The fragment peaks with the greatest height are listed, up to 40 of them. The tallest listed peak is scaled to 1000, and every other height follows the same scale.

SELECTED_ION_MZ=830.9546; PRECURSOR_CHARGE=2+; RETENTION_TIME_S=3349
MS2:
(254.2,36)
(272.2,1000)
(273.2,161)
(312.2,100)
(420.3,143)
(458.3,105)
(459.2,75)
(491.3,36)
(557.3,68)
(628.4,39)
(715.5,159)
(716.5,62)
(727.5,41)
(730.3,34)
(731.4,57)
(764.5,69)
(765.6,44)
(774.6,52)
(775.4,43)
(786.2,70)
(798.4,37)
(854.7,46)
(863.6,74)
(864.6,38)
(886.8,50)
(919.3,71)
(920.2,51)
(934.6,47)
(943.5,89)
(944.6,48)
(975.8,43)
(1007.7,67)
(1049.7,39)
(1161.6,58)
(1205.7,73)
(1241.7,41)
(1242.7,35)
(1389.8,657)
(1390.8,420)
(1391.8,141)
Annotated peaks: 272.2 y2 +PR, 727.5 y6, 798.4 y7 +A, 1241.7 y11, 420.3 b1 +[+304.2054]-D, 491.3 b2 +A, 764.5 b4 +C[+57.0215]L, 863.6 b5 +V, 934.6 b6 +A, 1161.6 b8 +NI, 1389.8 b10 +LD, 254.2 y2-H2O, 765.6 b4 isotope, 864.6 b5 isotope, 1242.7 y11 isotope, 1390.8 b10 isotope
Potential peptides:
  [+304.2054]-DAC[+57.0215]LVANILDPR (99%)
Molecular formula: C64[13C]7H121N20[15N]O22S; Mass error: +1.5 ppm; Intensity explained: 61%; Bonds covered: 7 of 11; Source protein: Vacuolar protein sorting-associated protein 53 homolog (Vps53, A6HGU5); Location: 240-251; Observed mass: 1659.895 Da; Order taken from the database: C3-L4, N7-I8, L9-D10, P11-R12

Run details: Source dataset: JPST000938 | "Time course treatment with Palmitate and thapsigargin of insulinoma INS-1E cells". The sample under study is from Rattus rattus. Sample conditions: material: INS-1E insulinoma cells; strain: INS-1E. Protein digestion was performed with trypsin. MS/MS on LTQ Orbitrap Velos, fragmentation by CID. Fragments were measured at unit resolution, so match them within 0.5 m/z.